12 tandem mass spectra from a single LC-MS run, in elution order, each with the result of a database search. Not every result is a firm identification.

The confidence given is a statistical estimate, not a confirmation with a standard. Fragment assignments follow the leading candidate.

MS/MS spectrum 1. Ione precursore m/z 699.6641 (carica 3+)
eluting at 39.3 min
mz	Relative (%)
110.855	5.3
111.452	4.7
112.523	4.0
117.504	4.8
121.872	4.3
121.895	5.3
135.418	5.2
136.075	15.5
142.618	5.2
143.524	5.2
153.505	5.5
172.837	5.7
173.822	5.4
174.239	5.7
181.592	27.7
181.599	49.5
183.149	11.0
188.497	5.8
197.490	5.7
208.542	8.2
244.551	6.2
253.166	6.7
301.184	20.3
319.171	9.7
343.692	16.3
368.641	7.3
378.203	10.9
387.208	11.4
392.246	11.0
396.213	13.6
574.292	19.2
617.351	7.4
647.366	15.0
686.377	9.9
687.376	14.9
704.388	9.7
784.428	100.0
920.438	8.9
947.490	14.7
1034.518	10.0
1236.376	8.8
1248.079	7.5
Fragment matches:
784.428: y8
574.292: y6
136.075: imm. Y
647.366: b4-H3PO4
687.376: y7
947.490: y9
392.246: b1
1034.518: y10
704.388: b5-H3PO4
Leading candidate: [+304.2071]-SS[+79.9663]SVGSSSSYPISSAGPR (40%); [+304.2071]-SSS[+79.9663]VGSSSSYPISSAGPR (40%); [+304.2071]-SSSVGS[+79.9663]SSSYPISSAGPR (5%); other (15%)
Localization is not certain.
From protein: Plectin (Plec, Q9QXS1); Observed mass: 2095.970 Da

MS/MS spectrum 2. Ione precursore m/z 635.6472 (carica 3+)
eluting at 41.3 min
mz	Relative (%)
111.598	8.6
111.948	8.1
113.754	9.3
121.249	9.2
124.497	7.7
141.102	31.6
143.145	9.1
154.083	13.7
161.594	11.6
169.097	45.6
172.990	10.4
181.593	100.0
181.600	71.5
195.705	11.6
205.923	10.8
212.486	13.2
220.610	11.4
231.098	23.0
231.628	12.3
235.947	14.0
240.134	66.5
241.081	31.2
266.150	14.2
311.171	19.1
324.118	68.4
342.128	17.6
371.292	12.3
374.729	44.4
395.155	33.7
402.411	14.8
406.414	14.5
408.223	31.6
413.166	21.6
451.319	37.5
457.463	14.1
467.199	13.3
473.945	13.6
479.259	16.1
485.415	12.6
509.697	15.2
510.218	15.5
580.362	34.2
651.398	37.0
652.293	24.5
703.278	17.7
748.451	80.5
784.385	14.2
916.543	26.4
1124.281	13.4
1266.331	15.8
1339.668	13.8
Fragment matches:
748.451: y4
240.134: internal APA
374.729: y4 2+
451.319: y1
651.398: y3
580.362: y2
408.223: internal PAAPA
241.081: b2-H3PO4
916.543: y6
652.293: b7-H3PO4
413.166: b4-H3PO4
311.171: internal APAA
342.128: b3-H3PO4
479.259: internal PAAPAA
510.218: b5-H3PO4
266.150: internal PAP
Leading candidate: [+42.0106]-S[+79.9663]ETAPAAPAAPAPAEK[+304.2071] (65%); [+42.0106]-SET[+79.9663]APAAPAAPAPAEK[+304.2071] (35%)
Localization is not certain.
From protein: Histone H1.4 (H1-4, P43274); Observed mass: 1903.920 Da

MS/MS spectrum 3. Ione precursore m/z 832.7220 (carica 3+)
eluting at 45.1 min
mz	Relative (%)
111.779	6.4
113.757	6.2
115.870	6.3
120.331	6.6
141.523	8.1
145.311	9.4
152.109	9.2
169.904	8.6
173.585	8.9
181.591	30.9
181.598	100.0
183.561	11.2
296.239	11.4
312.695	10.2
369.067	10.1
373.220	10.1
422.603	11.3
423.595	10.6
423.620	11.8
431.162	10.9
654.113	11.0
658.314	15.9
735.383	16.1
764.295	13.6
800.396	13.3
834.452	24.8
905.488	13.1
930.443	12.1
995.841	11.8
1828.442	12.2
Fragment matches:
834.452: b5
735.383: b4
658.314: y5
905.488: b6
Leading candidate: [+304.2071]-EDSVVAETQLASHS[+79.9663]PEEQR (45%); [+304.2071]-EDSVVAETQLAS[+79.9663]HSPEEQR (10%); other (45%)
Localization is not certain.
Observed mass: 2495.144 Da

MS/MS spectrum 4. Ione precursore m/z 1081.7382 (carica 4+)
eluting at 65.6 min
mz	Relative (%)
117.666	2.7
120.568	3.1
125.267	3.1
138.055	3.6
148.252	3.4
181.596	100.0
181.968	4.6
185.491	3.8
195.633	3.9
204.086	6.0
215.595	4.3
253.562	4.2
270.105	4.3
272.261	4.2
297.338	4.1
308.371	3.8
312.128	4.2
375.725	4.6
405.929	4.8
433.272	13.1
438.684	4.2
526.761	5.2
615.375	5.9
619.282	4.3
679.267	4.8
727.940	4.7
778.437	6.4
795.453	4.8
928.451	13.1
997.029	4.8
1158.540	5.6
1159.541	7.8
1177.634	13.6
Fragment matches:
1177.634: y8
433.272: b1
928.451: y14 2+
778.437: b4-H3PO4
615.375: b3-H3PO4
1158.540: y18 2+
795.453: y4
679.267: internal PEGEEH
Leading candidate: [+304.2071]-QIS[+79.9663]YNC[+57.0215]SDLDQSNVTEETPEGEEHPVADTENK[+304.2071] (55%); other (45%)
Observed mass: 4322.924 Da

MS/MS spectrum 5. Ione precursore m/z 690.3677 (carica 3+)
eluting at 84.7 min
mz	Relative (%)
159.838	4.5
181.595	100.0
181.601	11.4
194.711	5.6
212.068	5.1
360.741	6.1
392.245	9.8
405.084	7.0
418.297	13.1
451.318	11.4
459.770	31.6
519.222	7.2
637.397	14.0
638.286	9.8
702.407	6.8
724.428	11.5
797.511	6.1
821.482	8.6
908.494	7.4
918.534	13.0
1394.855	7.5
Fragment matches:
459.770: y5 2+
637.397: y2
918.534: y5
724.428: y3
451.318: y1
638.286: b3-H2O
392.245: b1
821.482: y4
Leading candidate: [+304.2071]-SPS[+79.9663]PTPSLPPSWK[+304.2071] (65%); [+304.2071]-SPSPT[+79.9663]PSLPPSWK[+304.2071] (20%); [+304.2071]-S[+79.9663]PSPTPSLPPSWK[+304.2071] (5%); [+304.2071]-SPSPTPS[+79.9663]LPPSWK[+304.2071] (5%)
Localization is not certain.
From protein: Synaptopodin 2-like protein (Synpo2l, Q8BWB1); Observed mass: 2068.081 Da

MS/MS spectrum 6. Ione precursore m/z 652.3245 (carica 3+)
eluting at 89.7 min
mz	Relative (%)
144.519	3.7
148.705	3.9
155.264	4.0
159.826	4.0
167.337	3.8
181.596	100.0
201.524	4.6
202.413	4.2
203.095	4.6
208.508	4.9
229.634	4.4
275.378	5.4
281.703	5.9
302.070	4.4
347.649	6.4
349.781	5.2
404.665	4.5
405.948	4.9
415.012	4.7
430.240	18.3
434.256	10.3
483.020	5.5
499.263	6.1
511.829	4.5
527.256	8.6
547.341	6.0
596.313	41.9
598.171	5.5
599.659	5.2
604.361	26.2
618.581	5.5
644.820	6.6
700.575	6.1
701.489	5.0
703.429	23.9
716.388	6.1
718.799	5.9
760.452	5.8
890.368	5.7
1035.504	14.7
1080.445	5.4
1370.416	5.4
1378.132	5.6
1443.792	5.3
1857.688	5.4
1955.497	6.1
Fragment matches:
596.313: y6-H3PO4
604.361: b3
703.429: b4
430.240: y4
1035.504: b7
434.256: b1
347.649: y6 2+
499.263: y5-H3PO4
547.341: b2
760.452: b5
Leading candidate: [+304.2071]-EIGVGC[+57.0215]DLLPS[+79.9663]PTGR (99%)
Molecular formula: C74[13C]7H137N20[15N]2O29PS; From protein: Myocardial zonula adherens protein (Myzap, Q3UIJ9); Observed mass: 1953.952 Da

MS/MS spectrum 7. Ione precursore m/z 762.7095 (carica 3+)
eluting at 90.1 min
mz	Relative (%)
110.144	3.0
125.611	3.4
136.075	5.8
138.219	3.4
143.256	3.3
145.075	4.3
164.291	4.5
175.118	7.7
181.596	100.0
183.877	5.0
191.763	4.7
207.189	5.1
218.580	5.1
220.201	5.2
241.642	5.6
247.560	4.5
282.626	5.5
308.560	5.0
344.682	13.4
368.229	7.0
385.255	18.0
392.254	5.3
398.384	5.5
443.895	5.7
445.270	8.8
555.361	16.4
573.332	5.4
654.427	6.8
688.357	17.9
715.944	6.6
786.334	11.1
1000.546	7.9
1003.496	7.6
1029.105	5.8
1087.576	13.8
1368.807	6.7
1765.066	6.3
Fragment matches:
385.255: y3
688.357: b4-H3PO4
555.361: y5
786.334: b4
445.270: b2-H3PO4
175.118: y1
1003.496: b7-H3PO4
368.229: y3-NH3
654.427: y6
573.332: b3-H3PO4
Leading candidate: [+304.2071]-S[+79.9663]AQDLSDVSTDEVGIPLR (90%)
Molecular formula: C87[13C]7H158N23[15N]2O38P; From protein: Sorbin and SH3 domain-containing protein 1 (Sorbs1, Q62417); Observed mass: 2285.107 Da

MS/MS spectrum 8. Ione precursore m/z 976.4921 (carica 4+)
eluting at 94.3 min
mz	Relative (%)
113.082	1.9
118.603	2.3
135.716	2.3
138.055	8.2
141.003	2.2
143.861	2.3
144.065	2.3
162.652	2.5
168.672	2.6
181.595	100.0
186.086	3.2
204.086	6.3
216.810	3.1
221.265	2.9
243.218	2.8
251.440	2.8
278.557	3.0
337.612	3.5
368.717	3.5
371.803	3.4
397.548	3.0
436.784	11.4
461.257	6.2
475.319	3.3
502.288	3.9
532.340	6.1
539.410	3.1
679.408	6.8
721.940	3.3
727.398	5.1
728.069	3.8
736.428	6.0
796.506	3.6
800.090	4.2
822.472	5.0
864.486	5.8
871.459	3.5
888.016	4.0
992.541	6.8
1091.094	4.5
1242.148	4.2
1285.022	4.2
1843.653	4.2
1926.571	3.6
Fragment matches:
436.784: y5 2+
992.541: b8
679.408: b4
532.340: b3
736.428: b5
864.486: b6
1242.148: y20-H3PO4 2+
475.319: b2
Leading candidate: [+304.2071]-GIGFGQGAGC[+57.0215]LSTDTGEHLGLQFQQS[+79.9663]PK[+304.2071]PAR (75%); [+304.2071]-GIGFGQGAGC[+57.0215]LS[+79.9663]TDTGEHLGLQFQQSPK[+304.2071]PAR (5%); other (20%)
Localization is not certain.
Observed mass: 3901.939 Da

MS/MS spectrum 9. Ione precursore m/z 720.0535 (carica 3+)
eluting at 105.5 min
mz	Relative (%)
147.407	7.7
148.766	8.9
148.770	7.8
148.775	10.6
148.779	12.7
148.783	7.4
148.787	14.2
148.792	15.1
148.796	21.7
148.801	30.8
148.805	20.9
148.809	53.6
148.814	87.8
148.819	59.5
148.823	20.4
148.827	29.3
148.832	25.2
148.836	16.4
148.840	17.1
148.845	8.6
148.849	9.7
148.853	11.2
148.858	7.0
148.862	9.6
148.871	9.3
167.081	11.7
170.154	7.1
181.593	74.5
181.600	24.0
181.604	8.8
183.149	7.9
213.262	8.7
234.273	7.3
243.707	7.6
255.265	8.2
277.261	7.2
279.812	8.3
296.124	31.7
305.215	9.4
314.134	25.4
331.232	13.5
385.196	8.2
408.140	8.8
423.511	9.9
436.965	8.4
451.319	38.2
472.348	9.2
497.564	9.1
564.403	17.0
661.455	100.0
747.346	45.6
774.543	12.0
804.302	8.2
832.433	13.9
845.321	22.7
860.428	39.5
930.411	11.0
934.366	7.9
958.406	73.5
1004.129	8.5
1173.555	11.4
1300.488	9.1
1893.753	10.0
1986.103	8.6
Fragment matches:
661.455: y3
958.406: b5
747.346: b4-H3PO4
860.428: b5-H3PO4
451.319: y1
296.124: internal PSE-H2O
314.134: internal PSE
845.321: b4
564.403: y2
331.232: y3 2+
774.543: y4
1173.555: b8-H3PO4
930.411: a5
305.215: whole tag
Leading candidate: [+304.2071]-S[+79.9663]EEDIPSELIPLK[+304.2071] (99%)
Molecular formula: C81[13C]14H159N16[15N]4O33P; From protein: Coagulation factor V (F5, O88783); Observed mass: 2157.139 Da

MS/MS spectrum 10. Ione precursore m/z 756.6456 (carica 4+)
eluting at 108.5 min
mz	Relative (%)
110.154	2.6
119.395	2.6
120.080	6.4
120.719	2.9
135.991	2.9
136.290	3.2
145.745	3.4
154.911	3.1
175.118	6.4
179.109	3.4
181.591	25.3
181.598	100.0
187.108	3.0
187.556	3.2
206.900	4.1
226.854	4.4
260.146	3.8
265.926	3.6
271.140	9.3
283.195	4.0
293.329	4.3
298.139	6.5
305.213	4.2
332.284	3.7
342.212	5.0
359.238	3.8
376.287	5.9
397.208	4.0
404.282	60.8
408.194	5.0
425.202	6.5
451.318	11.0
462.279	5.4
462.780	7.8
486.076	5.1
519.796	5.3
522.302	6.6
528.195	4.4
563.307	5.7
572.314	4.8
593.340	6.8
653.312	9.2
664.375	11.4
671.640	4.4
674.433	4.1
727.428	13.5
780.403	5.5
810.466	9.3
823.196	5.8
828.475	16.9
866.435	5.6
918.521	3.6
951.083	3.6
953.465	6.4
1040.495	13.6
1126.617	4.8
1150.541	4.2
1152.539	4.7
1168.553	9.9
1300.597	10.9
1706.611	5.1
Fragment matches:
404.282: b1
828.475: b5
1040.495: y10
727.428: b4
664.375: y6
1168.553: y11
271.140: internal VGN
810.466: b5-H2O
653.312: internal PPETID
593.340: y5
522.302: y4
425.202: internal PPET
175.118: y1
953.465: y9
376.287: a1
866.435: y8
342.212: y3-NH3
1150.541: y11-H2O
305.213: whole tag
359.238: y3
Leading candidate: [+304.2071]-VPPETIDSVIVGNVMQSSSDAAYLAR (90%)
Molecular formula: C125[13C]7H216N32[15N]2O44S; From protein: 3-ketoacyl-CoA thiolase, mitochondrial (Acaa2, Q8BWT1); Observed mass: 3022.553 Da

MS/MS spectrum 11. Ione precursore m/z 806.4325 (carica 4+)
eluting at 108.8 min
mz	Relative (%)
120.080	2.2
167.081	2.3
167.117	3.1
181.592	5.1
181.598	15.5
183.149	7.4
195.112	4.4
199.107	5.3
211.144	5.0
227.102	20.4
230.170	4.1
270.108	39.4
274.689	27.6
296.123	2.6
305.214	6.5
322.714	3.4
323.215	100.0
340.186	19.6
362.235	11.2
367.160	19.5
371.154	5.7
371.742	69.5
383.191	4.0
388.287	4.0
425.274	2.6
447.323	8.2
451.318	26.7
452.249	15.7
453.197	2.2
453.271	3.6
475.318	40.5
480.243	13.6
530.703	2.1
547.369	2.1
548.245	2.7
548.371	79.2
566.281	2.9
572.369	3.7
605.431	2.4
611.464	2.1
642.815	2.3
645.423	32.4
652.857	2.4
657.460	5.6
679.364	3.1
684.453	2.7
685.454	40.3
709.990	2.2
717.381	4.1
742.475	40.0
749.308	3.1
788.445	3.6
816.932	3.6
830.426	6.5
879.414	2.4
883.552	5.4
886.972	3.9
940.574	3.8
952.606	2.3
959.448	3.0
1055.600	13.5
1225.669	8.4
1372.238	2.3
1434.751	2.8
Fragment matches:
323.215: y3 2+
548.371: y2
371.742: y4 2+
475.318: b2
685.454: b4
742.475: y4
270.108: internal PGD
645.423: y3
274.689: y2 2+
451.318: y1
227.102: internal PE
340.186: internal PEL
367.160: internal PGDP
480.243: internal PGDPL
1055.600: b8
362.235: b1
1225.669: b10-H3PO4
447.323: a2
183.149: internal IP-CO
305.214: whole tag
371.154: internal PTGD
657.460: a4
883.552: b6
199.107: internal PT
211.144: internal IP
195.112: internal PP
383.191: internal LPGD
940.574: b7
572.369: b3
453.271: internal PELL
679.364: internal PEPELL
167.117: internal PP-CO
566.281: internal PEPEL
952.606: y6
453.197: internal PEPE
Leading candidate: [+304.2071]-GIPLPTGDTS[+79.9663]PEPELLPGDPLPPPK[+304.2071] (85%); [+304.2071]-GIPLPTGDT[+79.9663]SPEPELLPGDPLPPPK[+304.2071] (15%)
Localization is not certain.
Molecular formula: C132[13C]14H235N28[15N]4O46P; From protein: Eukaryotic translation initiation factor 3 subunit G (Eif3g, Q9Z1D1); Observed mass: 3221.701 Da

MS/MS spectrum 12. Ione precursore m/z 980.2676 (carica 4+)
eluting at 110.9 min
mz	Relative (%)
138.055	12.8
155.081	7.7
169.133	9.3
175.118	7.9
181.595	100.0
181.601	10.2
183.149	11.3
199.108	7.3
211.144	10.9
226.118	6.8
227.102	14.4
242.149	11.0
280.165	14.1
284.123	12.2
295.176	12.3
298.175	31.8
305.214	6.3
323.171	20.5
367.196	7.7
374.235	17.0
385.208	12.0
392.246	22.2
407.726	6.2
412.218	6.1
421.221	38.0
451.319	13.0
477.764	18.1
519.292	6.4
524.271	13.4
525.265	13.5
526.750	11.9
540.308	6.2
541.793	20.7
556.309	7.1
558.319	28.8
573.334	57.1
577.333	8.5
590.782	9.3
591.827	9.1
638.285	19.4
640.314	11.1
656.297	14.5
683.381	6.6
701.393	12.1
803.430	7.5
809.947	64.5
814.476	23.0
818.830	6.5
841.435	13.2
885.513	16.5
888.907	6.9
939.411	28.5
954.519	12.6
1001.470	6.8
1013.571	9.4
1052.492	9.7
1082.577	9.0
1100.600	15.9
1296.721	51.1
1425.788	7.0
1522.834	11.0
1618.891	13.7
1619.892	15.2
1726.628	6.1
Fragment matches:
809.947: y16 2+
573.334: y5
1296.721: y12
298.175: internal LSP
558.319: b3-H3PO4
939.411: b6
814.476: y7
392.246: b1
323.171: internal PPGA
638.285: b3-H2O
885.513: y8
1100.600: y10
1619.892: y16 iso1
656.297: b3
227.102: internal PE
280.165: internal LSP-H2O
1618.891: y16
525.265: internal PGELQ
524.271: internal PLSPE
841.435: b6-H3PO4
954.519: b7-H3PO4
284.123: internal PGE
701.393: y6
385.208: internal SPLS
183.149: internal PL-CO
242.149: internal LQ
211.144: internal PL
1052.492: b7
1013.571: y9
591.827: y11-NH3 2+
1082.577: b8-H3PO4
175.118: y1
155.081: internal PG
199.108: internal PT
556.309: y5-NH3
226.118: internal QP
683.381: y6-H2O
519.292: internal PPGAPV
305.214: whole tag
412.218: internal PVSQ
Leading candidate: [+304.2071]-SPS[+79.9663]PGELQVLSPLSPLSPEPPGAPVSQALQPTSLR (65%); [+304.2071]-S[+79.9663]PSPGELQVLSPLSPLSPEPPGAPVSQALQPTSLR (25%)
Localization is not certain.
From protein: Synaptopodin 2-like protein (Synpo2l, Q8BWB1); Observed mass: 3917.041 Da

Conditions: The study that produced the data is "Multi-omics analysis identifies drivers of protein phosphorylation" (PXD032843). Species: Mus musculus. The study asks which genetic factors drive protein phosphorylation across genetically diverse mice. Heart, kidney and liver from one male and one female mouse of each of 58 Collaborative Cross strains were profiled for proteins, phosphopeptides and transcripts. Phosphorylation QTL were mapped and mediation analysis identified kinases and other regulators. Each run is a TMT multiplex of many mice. Conditions of this sample: strain: Collaborative Cross strains (mixed in multiplex); material: heart; treatment: fasted 6 hours; extract: Fe-NTA phosphopeptide enrichment; multiplexed samples: male and female mice of 58 Collaborative Cross strains plus pooled reference. The proteins were cleaved with trypsin. Dissociation method: HCD.